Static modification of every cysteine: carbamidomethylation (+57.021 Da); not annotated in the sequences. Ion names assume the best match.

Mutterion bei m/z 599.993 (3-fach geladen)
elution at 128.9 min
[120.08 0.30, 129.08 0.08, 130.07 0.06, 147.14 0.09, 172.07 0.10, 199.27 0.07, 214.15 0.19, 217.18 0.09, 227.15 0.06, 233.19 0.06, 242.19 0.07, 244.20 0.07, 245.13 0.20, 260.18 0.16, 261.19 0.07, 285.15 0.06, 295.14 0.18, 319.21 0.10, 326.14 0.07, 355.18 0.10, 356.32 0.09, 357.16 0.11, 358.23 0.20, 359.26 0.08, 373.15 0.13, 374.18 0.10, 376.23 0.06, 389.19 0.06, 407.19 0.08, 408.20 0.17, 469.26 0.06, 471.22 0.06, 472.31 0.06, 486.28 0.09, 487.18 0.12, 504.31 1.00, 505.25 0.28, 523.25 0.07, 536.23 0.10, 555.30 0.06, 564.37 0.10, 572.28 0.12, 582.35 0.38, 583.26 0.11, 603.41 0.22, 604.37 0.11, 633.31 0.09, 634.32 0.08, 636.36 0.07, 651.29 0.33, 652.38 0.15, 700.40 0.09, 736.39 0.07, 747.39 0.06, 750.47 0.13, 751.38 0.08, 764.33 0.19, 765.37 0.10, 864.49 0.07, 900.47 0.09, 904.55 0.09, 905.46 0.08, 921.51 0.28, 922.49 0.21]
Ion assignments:
m/z 147.14: y1 +K
m/z 260.18: y2 +L
m/z 407.19: y3 +F
m/z 504.31: y4 +P
m/z 603.41: y5 +V
m/z 750.47: y6 +F
m/z 864.49: y7 +N
m/z 921.51: y8 +G
m/z 295.14: b2 +FM(+15.99)
m/z 408.20: b3 +L
m/z 536.23: b4 +Q
m/z 651.29: b5 +D
m/z 764.33: b6 +L
m/z 129.08: y1-H2O
m/z 242.19: y2-H2O
m/z 389.19: y3-H2O
m/z 486.28: y4-H2O
m/z 633.31: b5-H2O
m/z 747.39: b6-NH3
m/z 736.39: a6
m/z 120.08: imm(F)
m/z 505.25: y4 13C
m/z 604.37: y5 13C
m/z 652.38: b5 13C
m/z 751.38: y6 13C
m/z 765.37: b6 13C
Proposed sequence: FM(+15.99)LQDLLGNFVPFLK (prob. 99%)
PTMs: oxidation on M2; Cleavages seen: 13 of 14; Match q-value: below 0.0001; Order not fixed by the main ion series: F1-M2

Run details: Source organism: Salmonella phage SPN3US. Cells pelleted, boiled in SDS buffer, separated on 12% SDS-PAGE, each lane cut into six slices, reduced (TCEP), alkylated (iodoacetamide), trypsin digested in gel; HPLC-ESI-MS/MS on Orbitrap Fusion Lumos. The sample: material: cells; medium: M9CA medium with glucose. Peptides were generated by digestion with trypsin. Acquisition instrument: Orbitrap Fusion Lumos. The fragment scans are low resolution (about ±0.5 m/z).